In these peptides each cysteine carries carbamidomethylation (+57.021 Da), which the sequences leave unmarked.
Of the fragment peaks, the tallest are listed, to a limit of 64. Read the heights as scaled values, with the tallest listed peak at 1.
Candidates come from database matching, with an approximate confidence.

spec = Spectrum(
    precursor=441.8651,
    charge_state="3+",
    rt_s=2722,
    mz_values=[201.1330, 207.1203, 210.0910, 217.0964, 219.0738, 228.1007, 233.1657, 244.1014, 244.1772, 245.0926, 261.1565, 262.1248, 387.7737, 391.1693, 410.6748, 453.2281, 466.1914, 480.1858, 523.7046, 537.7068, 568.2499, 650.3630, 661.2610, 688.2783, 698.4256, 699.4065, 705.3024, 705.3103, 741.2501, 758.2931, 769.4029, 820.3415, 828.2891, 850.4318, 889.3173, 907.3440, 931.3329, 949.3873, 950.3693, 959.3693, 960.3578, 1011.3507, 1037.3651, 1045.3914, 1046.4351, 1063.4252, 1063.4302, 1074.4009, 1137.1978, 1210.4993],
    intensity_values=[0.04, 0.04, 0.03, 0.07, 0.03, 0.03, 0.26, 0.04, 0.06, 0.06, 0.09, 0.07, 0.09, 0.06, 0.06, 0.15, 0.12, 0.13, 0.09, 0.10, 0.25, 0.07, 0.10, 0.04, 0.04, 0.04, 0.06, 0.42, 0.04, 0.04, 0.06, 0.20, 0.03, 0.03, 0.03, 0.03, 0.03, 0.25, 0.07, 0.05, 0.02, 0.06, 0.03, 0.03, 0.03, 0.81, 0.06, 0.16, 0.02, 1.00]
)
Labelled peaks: 233.1657 a_2, 261.1565 b_2, 410.6748 y_6²⁺, 453.2281 y_3, 466.1914 y_7-H2O²⁺, 523.7046 y_8-NH3²⁺, 568.2499 y_4, 688.2783 y_5-NH3, 705.3103 y_5, 820.3415 y_6, 949.3873 y_7, 1063.4252 y_8, 1210.4993 y_9
Candidates:
1) IFNEDHDMFR (firm)
Mods: none
Calculated mass: 1322.5714 Da
Error: +1.6 ppm
Intensity explained: 66%
Backbone bonds with an ion: 7 of 9
Neutral mass: 1322.573 Da
Order not shown by the fragments: M8-R10

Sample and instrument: The sample is from Oncorhynchus mykiss. Experimental condition: material: posterior intestinal mucosa; treatment: Yersinia ruckeri biotype 1 (CSF007-82) bath exposure; time: 3 days post exposure; extract: FASP tryptic digest. The peptides result from digestion with trypsin. Spectrometer: TripleTOF 5600.